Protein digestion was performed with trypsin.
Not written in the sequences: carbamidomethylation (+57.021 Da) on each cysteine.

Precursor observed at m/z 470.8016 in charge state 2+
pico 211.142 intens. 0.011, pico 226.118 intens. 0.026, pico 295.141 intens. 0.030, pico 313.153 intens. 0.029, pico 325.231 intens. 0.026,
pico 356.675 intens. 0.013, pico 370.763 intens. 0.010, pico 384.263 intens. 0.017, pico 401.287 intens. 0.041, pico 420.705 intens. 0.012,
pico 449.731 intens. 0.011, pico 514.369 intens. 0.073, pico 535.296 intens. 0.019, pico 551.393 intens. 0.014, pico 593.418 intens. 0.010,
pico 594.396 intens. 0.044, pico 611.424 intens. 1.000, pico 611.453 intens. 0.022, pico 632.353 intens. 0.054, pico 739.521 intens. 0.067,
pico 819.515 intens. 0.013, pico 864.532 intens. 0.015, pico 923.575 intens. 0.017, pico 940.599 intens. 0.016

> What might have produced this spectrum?
SNKPIILR
Probability correct: 0.99

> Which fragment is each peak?
- 313.153: b3-NH3
- 384.263: y3-NH3
- 401.287: y3
- 514.369: y4
- 594.396: y5-NH3
- 611.424: y5
- 739.521: y6
- 940.599: prec

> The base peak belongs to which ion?
Identity of m/z 611.424: y5 - the last 5 residues (PIILR), charge 1+.